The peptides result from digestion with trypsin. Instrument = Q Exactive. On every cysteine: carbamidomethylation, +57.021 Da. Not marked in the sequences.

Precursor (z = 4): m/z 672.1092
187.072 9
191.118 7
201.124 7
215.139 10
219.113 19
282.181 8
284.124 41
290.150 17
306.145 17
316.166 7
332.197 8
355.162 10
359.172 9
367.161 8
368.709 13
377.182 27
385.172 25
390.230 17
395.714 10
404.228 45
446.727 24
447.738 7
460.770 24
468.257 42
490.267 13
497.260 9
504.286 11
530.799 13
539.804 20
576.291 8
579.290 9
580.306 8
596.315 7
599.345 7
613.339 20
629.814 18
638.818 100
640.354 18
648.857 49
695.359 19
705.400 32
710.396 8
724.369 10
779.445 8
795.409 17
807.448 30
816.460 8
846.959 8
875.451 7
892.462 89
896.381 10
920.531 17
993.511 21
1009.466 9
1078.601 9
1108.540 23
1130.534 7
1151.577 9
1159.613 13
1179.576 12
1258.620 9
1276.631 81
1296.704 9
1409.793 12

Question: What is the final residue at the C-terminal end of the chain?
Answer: The residue is lysine (K).

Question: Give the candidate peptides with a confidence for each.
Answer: {"KRPEQPAISAFALPADTPAQQPSHK": 0.99}

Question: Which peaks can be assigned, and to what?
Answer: 638.818 = y12^2+, 892.462 = y8, 1276.631 = y12, 648.857 = b12^2+, 404.228 = b7^2+, 468.257 = y4, 284.124 = internal PAD, 705.400 = b13^2+, 807.448 = b7, 377.182 = internal SAFA, 385.172 = internal PADT, 460.770 = b8^2+, 1108.540 = y10, 993.511 = y9, 613.339 = b11^2+, 539.804 = b10^2+, 695.359 = y13^2+, 219.113 = internal AF, 629.814 = y12-H2O^2+, 920.531 = b8, 306.145 = internal SAF, 795.409 = y7, 290.150 = y5-NH3^2+, 530.799 = b10-H2O^2+, 368.709 = b6^2+, 1179.576 = y11, 1409.793 = b13, 504.286 = b9^2+, 355.162 = internal PEQ, 395.714 = b7-NH3^2+, 724.369 = y6, 1258.620 = y12-H2O, 497.260 = y9^2+, 187.072 = internal AD, 579.290 = y5-NH3, 1078.601 = b10, 1296.704 = b12, 282.181 = internal PAI, 779.445 = a7, 332.197 = internal FAL, 846.959 = b16^2+, 191.118 = internal AF-CO, 201.124 = internal IS, 596.315 = y5

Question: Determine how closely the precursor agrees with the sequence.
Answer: Calculated m/z: 672.1081; error: +1.6 ppm.